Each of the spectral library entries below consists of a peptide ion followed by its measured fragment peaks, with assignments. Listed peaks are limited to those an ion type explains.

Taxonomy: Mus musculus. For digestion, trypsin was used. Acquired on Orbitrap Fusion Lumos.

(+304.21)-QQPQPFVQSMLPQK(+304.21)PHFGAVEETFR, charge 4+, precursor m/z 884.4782
- 101.072 = 86 (Imm-Q)
- 110.072 = 80 (Imm-H)
- 120.081 = 46 (Imm-F)
- 175.120 = 81 (y1)
- 216.100 = 56 (int(QS))
- 217.135 = 274 (int(PF-CO))
- 226.120 = 312 (int(QP))
- 235.120 = 40 (int(PH))
- 245.130 = 237 (int(PF))
- 305.215 = 170 (intact tag)
- 315.169 = 45 (int(VQS))
- 344.200 = 71 (int(PFV))
- 423.241 = 51 (y3)
- 433.275 = 394 (b1)
- 472.259 = 60 (int(QPFV))
- 533.339 = 110 (a2)
- 552.284 = 61 (y4)
- 561.334 = 999 (b2)
- 758.455 = 130 (a4)
- 786.447 = 691 (b4)
- 861.473 = 46 (y12²⁺)
- 876.496 = 60 (b17³⁺)
- 908.452 = 92 (y8)
- 974.033 = 334 (y14²⁺)
- 1030.574 = 151 (b6)
- 1055.518 = 113 (y9)
- 1129.644 = 48 (b7)
- 1139.617 = 45 (y17²⁺)
- 1192.581 = 64 (y10)
- 1195.121 = 44 (y18-NH3²⁺)
- 1289.633 = 351 (y11)
ID confidence: 0.99

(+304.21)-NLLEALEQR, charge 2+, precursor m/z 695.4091
- 101.072 = 105 (Imm-Q)
- 102.056 = 150 (Imm-E)
- 112.087 = 91 (Imm-R-NH3)
- 158.093 = 173 (y1-NH3)
- 175.120 = 716 (y1)
- 286.152 = 211 (y2-NH3)
- 303.179 = 999 (y2)
- 305.217 = 219 (intact tag)
- 314.173 = 130 (int(LEA))
- 419.257 = 413 (b1)
- 504.347 = 146 (a2)
- 532.343 = 442 (b2)
- 616.345 = 797 (y5)
- 645.428 = 329 (b3)
- 745.391 = 145 (y6)
- 774.472 = 559 (b4)
- 845.509 = 521 (b5)
- 858.465 = 118 (y7)
- 958.602 = 127 (b6)
- 971.561 = 190 (y8)
ID confidence: 0.99

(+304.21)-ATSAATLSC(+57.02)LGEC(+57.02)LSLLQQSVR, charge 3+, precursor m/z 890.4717
- 101.071 = 151 (Imm-Q)
- 102.055 = 159 (Imm-E)
- 175.120 = 639 (y1)
- 305.216 = 365 (intact tag)
- 361.219 = 146 (y3)
- 376.246 = 171 (b1)
- 489.275 = 233 (y4)
- 564.334 = 232 (b3)
- 617.343 = 505 (y5)
- 635.373 = 505 (b4)
- 706.405 = 999 (b5)
- 730.432 = 540 (y6)
- 789.450 = 629 (b6-H2O)
- 807.457 = 716 (b6)
- 843.502 = 273 (y7)
- 902.521 = 227 (b7-H2O)
- 920.526 = 188 (b7)
- 930.535 = 691 (y8)
- 989.545 = 222 (b8-H2O)
- 1007.561 = 176 (b8)
- 1043.622 = 242 (y9)
- 1203.652 = 328 (y10)
- 1332.677 = 171 (y11)
- 1389.710 = 573 (y12)
ID confidence: 0.99